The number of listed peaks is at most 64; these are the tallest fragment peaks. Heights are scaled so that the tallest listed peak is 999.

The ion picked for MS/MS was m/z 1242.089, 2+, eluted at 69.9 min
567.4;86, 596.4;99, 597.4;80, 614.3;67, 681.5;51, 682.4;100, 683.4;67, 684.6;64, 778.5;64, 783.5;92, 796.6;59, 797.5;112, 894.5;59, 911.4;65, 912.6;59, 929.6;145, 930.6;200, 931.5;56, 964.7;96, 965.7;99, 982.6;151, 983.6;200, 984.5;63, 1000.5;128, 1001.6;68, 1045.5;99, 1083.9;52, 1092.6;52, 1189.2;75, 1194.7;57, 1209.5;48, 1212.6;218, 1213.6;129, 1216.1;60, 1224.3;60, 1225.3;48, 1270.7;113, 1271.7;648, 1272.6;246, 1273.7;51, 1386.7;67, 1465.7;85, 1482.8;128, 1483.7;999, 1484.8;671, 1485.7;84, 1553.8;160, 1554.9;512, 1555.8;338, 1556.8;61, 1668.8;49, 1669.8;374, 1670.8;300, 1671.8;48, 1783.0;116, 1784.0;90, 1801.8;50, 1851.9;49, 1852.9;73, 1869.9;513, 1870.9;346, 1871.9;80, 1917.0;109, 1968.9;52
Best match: WLNTVSLDAPDPEDFTN(+0.98)GTYVK (high)
Chemical formula: C112H163N25O39; Theoretical neutral mass: 2482.1540 Da; Bond coverage: 14 of 21; Order taken from the database: W1-L2, N3-T4, P12-E13, G18-K22
Annotated peaks:
m/z 567.4: y5
m/z 596.4: b5-H2O
m/z 614.3: b5
m/z 682.4: y6
m/z 783.5: y7
m/z 796.6: b7-H2O
m/z 797.5: b7-NH3
m/z 929.6: b8
m/z 930.6: y8
m/z 931.5: y8+i
m/z 982.6: b9-H2O
m/z 983.6: b9-NH3
m/z 984.5: b9-NH3+i
m/z 1000.5: b9
m/z 1001.6: b9+i
m/z 1045.5: y9
m/z 1092.6: y20^2
m/z 1194.7: b11-H2O
m/z 1212.6: b11
m/z 1213.6: b11+i
m/z 1271.7: y11
m/z 1272.6: y11+i
m/z 1386.7: y12
m/z 1465.7: y13-H2O
m/z 1483.7: y13
m/z 1484.8: y13+i
m/z 1553.8: b14
m/z 1554.9: y14
m/z 1555.8: y14+i
m/z 1669.8: y15
m/z 1670.8: y15+i
m/z 1783.0: y16
m/z 1784.0: y16+i
m/z 1801.8: b16
m/z 1851.9: y17-H2O
m/z 1852.9: y17-NH3
m/z 1869.9: y17
m/z 1870.9: y17+i
m/z 1917.0: b17
m/z 1968.9: y18

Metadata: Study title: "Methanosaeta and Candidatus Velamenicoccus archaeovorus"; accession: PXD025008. Sample conditions: run type: fraction series; organism: Methanosaeta and Candidatus Velamenicoccus archaeovorus (enrichment culture); material: cells; medium: methanogenic medium with limonene as carbon source; extract: 10 000 S pellet (10kS cells); fraction: gel slice 02. Cleaved with trypsin. Instrument: LTQ Orbitrap Velos; fragmentation: CID. Fragment tolerance: 0.5 m/z.